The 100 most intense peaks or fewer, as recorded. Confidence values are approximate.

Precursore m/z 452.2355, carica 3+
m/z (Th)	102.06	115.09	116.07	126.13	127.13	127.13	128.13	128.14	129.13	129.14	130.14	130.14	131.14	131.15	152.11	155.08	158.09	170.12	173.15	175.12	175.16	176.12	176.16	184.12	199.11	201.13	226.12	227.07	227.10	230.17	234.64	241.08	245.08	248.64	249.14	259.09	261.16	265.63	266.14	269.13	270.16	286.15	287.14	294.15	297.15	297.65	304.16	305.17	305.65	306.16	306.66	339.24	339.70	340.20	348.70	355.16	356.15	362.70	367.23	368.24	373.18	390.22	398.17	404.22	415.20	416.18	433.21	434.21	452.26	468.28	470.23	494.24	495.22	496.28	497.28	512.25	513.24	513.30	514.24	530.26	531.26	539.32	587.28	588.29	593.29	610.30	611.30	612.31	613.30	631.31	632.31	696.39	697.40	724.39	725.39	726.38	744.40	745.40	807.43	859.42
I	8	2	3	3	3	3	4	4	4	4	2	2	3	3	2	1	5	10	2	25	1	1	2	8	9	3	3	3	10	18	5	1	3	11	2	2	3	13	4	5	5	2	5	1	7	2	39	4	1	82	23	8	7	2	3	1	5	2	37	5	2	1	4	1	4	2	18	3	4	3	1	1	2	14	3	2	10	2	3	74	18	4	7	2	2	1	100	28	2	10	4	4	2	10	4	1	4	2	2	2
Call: [+229.1629]-HEDLTPEER (99%)
Mods: a TMT 6/10/11-plex tag on the N-terminus
Formula: C54[13C]4H92N15[15N]O21
Share of listed intensity explained: 88%
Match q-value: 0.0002
Protein match: TIGR02678 family protein (Dhaf_2034, B8FRF6)
Residues: 221-229
Precursor neutral mass: 1353.685 Da
Stretches of unproven order: none
Labelled peaks: 175.12 y1, 304.16 y2, 433.21 y3, 530.26 y4, 265.63 y4²⁺, 631.31 y5, 744.40 y6, 859.42 y7, 367.23 b1, 184.12 b1²⁺, 496.28 b2, 248.64 b2²⁺, 611.30 b3, 306.16 b3²⁺, 724.39 b4, 362.70 b4²⁺, 158.09 y1-NH3, 286.15 y2-H2O, 287.14 y2-NH3, 415.20 y3-H2O, 416.18 y3-NH3, 512.25 y4-H2O, 513.24 y4-NH3, 613.30 y5-H2O, 726.38 y6-H2O, 593.29 b3-H2O, 297.15 b3-H2O²⁺, 807.43 b5-H2O, 404.22 b5-H2O²⁺, 339.24 a1, 468.28 a2, 696.39 a4, 199.11 int. TP, 227.07 int. ED-H2O, 227.10 int. PE, 241.08 int. EE-H2O, 245.08 int. ED, 259.09 int. EE, 356.15 int. PEE, 102.06 immonium E, 230.17 intact tag, 126.13 reporter ion, 127.13 reporter ion, 127.13 reporter ion, 128.13 reporter ion, 128.14 reporter ion, 129.13 reporter ion, 129.14 reporter ion, 130.14 reporter ion, 130.14 reporter ion, 131.14 reporter ion, 131.15 reporter ion, 176.12 y1 M+1, 249.14 b2²⁺ M+1, 266.14 y4²⁺ M+1, 297.65 b3-H2O²⁺ M+1, 305.17 y2 M+1, 306.66 b3²⁺ M+1, 368.24 b1 M+1, 434.21 y3 M+1, 497.28 b2 M+1, 514.24 y4-NH3 M+1, 531.26 y4 M+1, 612.31 b3 M+1, 632.31 y5 M+1, 697.40 a4 M+1, 725.39 b4 M+1, 745.40 y6 M+1

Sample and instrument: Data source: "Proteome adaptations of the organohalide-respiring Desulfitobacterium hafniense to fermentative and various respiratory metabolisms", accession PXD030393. Species of origin: Desulfitobacterium hafniense DCB-2. The sample: strain: DCB-2; material: cells; extract: OFF-Gel peptide fraction; fraction: 01. The peptides come from proteins digested with trypsin. Spectra were acquired by HCD fragmentation; the instrument was Orbitrap Fusion Lumos.